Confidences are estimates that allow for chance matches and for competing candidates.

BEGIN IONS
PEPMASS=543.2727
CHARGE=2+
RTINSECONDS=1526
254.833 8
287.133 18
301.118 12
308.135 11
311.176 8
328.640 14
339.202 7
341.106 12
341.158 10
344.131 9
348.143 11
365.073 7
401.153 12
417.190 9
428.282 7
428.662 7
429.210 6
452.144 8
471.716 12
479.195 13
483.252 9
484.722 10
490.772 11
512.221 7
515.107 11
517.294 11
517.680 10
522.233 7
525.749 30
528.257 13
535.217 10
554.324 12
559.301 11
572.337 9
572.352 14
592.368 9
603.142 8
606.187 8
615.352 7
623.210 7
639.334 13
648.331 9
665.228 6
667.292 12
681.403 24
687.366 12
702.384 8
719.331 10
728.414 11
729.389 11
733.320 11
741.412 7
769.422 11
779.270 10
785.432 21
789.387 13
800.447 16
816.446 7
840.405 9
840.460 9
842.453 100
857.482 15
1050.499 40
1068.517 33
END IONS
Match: DQGGWGGPIAK (likely)
Annotated peaks:
301.118,b3
341.106,b4-NH3
428.282,y4
728.414,y7
785.432,y8
842.453,y9

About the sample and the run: The sample analysed here came from Caulobacter vibrioides NA1000. Sample conditions: strain: NA1000; medium: PYE. Digestion of the proteins employed trypsin. The instrument was timsTOF Pro.